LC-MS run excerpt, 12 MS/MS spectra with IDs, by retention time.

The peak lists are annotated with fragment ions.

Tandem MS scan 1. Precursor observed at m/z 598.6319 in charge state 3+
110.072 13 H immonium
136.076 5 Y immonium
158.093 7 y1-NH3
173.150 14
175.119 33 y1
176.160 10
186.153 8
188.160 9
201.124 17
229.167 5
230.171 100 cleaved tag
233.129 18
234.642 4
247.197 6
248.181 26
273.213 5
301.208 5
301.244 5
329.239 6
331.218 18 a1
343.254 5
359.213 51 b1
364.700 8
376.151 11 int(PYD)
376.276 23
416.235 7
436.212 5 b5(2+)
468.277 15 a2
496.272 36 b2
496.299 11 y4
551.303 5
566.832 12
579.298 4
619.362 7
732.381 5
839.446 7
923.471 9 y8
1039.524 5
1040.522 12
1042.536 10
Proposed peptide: [TMT6plex]-EHPYDPSQDAIHR, probability 0.90
Elemental formula: C75[13C]4H117N22[15N]O25 | Mass error: +2.4 ppm

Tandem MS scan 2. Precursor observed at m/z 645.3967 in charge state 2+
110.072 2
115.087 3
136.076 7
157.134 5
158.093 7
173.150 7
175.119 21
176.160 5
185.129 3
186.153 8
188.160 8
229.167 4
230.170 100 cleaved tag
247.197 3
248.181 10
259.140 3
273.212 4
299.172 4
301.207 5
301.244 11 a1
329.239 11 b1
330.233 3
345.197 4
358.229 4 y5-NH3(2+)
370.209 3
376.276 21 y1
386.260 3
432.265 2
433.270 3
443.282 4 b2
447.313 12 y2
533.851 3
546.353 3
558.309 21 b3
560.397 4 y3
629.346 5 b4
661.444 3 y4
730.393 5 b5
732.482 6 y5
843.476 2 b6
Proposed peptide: [TMT6plex]-VNDATIAK[TMT6plex], probability 0.99
Elemental formula: C51[13C]8H102N12[15N]2O17 | Mass error: +2.5 ppm

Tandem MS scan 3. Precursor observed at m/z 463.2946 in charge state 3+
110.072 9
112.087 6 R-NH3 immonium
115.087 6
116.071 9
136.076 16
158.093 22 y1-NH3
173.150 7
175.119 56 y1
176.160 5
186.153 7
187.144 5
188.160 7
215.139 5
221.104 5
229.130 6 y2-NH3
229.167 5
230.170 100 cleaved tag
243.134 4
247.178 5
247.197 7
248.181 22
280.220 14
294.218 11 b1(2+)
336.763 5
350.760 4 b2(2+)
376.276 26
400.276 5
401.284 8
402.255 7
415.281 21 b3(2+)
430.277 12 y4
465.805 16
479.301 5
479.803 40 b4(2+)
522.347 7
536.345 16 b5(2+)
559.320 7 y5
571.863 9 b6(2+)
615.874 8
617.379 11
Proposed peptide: [TMT6plex]-K[TMT6plex]LEELAAR, probability 0.99
Elemental formula: C56[13C]8H112N14[15N]2O17 | Mass error: +1.4 ppm

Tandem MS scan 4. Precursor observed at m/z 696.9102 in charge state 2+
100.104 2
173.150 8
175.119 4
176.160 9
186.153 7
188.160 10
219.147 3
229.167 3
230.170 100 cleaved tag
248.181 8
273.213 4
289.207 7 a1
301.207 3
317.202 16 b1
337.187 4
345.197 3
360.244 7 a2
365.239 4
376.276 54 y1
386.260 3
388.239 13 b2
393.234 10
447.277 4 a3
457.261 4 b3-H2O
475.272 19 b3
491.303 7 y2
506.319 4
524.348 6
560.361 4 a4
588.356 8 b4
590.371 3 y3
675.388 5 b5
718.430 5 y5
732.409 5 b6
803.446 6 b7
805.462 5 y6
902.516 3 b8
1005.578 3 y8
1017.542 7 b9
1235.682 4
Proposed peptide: [TMT6plex]-SASLSGAVDK[TMT6plex], probability 0.99
Elemental formula: C54[13C]8H107N13[15N]2O20 | Mass error: +2.3 ppm

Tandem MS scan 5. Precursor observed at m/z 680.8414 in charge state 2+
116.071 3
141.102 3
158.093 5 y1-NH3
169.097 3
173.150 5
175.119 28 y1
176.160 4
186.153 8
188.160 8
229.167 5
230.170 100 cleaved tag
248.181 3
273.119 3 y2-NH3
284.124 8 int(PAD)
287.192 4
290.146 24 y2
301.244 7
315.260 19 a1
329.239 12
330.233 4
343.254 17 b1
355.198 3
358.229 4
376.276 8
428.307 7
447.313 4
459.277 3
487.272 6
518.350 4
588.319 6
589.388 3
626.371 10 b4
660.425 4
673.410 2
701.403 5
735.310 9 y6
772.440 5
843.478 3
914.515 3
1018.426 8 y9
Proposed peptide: [TMT6plex]-LPADVC[Carbamidomethyl]ADDR, probability 0.90
Elemental formula: C53[13C]4H94N15[15N]O20S | Mass error: +2.0 ppm
Probably co-isolated: [TMT6plex]-GAETLAAAAK[TMT6plex] (2+, m/z 680.91): b2 358.23, y1 376.28, y2 447.31, b3 487.27, y3 518.35, b4 588.32, y4 589.39, y5 660.43, b5 701.40, b6 772.44, b7 843.48, b8 914.52

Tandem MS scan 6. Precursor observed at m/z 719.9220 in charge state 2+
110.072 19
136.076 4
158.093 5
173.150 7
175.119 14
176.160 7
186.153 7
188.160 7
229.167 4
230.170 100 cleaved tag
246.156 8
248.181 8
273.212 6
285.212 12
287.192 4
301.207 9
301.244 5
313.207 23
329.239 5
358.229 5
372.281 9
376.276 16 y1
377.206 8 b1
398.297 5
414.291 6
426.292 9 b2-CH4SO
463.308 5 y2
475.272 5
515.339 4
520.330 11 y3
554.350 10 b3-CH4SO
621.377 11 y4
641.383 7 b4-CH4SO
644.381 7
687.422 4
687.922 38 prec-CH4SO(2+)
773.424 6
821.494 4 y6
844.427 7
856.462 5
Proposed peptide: [TMT6plex]-M[Oxidation]IQSLTGSK[TMT6plex], probability 0.90
Elemental formula: C56[13C]8H113N13[15N]2O19S | Mass error: +1.9 ppm

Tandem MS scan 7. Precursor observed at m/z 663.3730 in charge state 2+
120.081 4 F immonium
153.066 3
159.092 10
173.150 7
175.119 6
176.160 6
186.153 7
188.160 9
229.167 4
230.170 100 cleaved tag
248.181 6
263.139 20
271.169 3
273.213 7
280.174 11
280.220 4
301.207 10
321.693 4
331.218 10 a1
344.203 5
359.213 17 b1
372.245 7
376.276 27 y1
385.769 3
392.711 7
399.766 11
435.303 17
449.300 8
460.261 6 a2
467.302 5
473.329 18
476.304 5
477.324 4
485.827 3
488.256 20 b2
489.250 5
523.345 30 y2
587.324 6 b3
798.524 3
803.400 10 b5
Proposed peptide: [TMT6plex]-EEVTDFK[TMT6plex], probability 0.98
Elemental formula: C54[13C]8H98N10[15N]2O19 | Mass error: +2.6 ppm

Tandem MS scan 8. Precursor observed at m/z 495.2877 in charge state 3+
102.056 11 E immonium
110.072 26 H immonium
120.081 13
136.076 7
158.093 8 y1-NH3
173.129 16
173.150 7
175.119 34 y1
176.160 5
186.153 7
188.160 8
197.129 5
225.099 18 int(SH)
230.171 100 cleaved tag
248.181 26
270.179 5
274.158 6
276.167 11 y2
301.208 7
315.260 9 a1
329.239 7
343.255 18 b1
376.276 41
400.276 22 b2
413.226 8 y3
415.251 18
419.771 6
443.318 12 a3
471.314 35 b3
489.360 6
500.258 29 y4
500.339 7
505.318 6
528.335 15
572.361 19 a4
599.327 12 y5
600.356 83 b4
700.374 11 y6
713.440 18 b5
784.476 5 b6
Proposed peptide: [TMT6plex]-LGAELATVSHTR, probability 0.99
Elemental formula: C61[13C]4H111N18[15N]O20 | Mass error: +3.7 ppm

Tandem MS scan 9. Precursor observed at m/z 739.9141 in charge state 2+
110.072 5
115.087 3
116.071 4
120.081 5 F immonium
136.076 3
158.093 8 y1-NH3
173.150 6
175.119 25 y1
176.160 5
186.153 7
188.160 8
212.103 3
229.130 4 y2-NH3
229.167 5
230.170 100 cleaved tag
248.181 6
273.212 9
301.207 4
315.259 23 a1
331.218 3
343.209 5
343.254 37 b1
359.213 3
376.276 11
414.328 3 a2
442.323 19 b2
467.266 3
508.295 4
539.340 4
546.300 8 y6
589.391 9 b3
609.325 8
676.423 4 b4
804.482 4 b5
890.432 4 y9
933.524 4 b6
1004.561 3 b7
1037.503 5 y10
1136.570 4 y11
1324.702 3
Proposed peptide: [TMT6plex]-LVFSQEAASAAR, probability 0.99
Elemental formula: C62[13C]4H108N17[15N]O20 | Mass error: +3.0 ppm

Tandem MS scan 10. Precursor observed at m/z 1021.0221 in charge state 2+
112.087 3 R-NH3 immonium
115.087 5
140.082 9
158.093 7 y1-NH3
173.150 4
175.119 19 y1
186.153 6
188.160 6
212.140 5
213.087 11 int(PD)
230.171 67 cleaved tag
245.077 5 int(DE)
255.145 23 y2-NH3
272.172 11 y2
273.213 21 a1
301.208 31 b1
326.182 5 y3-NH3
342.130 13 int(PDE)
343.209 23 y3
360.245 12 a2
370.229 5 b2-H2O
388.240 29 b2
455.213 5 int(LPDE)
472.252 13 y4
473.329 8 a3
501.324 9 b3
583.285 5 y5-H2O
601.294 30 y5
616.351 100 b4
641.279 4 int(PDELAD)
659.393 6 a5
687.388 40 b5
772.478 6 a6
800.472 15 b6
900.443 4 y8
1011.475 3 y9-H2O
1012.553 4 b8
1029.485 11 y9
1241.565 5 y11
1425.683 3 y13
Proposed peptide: [TMT6plex]-ASLDALPDELADEEAPR, probability 0.99
Elemental formula: C84[13C]4H142N21[15N]O33 | Mass error: +4.0 ppm

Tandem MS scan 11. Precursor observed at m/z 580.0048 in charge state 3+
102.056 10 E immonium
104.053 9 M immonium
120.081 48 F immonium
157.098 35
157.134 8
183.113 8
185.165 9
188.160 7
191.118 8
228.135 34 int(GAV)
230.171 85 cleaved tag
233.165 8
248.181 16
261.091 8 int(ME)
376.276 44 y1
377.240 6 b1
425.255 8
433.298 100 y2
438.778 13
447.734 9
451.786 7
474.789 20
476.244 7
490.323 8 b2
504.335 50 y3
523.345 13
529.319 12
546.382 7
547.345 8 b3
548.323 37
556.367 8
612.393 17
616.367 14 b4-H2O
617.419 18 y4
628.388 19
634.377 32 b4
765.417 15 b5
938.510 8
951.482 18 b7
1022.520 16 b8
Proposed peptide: [TMT6plex]-FLGSMEGAVLAGK[TMT6plex], probability 0.99
Elemental formula: C73[13C]8H134N16[15N]2O21S | Mass error: +1.4 ppm

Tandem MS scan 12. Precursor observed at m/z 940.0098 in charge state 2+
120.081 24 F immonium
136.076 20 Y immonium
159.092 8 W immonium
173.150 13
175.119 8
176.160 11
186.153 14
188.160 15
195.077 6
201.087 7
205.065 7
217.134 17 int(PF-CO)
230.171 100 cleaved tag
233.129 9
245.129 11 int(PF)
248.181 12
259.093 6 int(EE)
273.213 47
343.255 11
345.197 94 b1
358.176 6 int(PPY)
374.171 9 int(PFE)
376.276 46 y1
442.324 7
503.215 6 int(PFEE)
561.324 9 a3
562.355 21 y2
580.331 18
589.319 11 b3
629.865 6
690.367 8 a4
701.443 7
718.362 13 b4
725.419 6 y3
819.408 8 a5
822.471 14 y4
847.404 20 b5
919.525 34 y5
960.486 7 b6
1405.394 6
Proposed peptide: [TMT6plex]-DPFEELPPYWK[TMT6plex], probability 0.99
Elemental formula: C86[13C]8H133N15[15N]2O23 | Mass error: +4.3 ppm

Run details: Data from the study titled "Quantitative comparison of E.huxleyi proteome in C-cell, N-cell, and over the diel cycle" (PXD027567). The origin of the sample is Emiliania huxleyi. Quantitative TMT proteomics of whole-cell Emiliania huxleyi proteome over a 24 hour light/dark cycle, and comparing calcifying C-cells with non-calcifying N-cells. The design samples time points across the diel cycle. Digested with trypsin. Spectra were acquired by HCD fragmentation; the instrument was Q Exactive HF.